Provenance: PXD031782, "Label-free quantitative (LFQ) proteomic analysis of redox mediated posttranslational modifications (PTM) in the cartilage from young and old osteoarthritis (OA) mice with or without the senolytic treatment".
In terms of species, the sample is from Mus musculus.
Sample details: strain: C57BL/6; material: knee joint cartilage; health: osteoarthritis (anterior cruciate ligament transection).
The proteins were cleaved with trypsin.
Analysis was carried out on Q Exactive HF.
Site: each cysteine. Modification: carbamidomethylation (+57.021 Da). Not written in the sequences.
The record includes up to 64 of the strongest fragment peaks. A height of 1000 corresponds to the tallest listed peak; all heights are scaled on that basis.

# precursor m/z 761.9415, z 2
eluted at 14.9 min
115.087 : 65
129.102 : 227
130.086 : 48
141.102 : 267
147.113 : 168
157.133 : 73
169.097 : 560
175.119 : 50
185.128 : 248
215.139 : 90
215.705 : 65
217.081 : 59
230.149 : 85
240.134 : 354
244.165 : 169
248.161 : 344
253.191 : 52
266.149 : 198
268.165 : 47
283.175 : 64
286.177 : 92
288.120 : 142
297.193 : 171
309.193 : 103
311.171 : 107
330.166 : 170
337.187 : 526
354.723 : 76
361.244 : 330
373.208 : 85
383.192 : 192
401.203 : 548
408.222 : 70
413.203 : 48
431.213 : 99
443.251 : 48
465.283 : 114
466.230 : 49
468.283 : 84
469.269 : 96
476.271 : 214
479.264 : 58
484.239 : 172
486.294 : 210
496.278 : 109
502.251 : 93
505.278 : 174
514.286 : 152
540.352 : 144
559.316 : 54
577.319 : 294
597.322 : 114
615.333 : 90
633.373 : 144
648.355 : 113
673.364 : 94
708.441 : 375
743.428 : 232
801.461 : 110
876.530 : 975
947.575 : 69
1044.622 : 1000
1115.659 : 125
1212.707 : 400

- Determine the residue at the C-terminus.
  Lysine, symbol K.

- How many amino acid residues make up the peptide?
  It contains 17 residues.

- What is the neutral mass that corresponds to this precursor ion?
  Applying (m/z − 1.00728) × 2 yields 1521.868 Da.

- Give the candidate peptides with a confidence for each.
  AAPAPAPAPAPAPAKPK (99%)

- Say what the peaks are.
  a_2: 115.087
y_1-H2O: 129.102
y_1-NH3: 130.086
y_1: 147.113
b_3: 240.134
y_2: 244.165
int(PAP): 266.149
a_4: 283.175
int(PAK): 297.193
b_4: 311.171
int(APAP): 337.187
b_5: 408.222
int(PAPAK): 465.283
b_6: 479.264
int(PAPAPA): 505.278
y_5: 540.352
y_7: 708.441
y_9: 876.530
y_10: 947.575
y_11: 1044.622
y_12: 1115.659
y_13: 1212.707

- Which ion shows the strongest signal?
  The ion y_11 gives the peak at m/z 1044.622; it corresponds to the last 11 residues (PAPAPAPAKPK), charge 1+.

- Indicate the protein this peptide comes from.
  Myosin light chain 1/3, skeletal muscle isoform (Myl1, P05977), residues 12 to 28.

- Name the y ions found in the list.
  y1, y2, y5, y7, y9, y10, y11, y12 and y13.

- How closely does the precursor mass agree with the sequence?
  Using the theoretical m/z of 761.9407, one obtains an error of +1.1 ppm.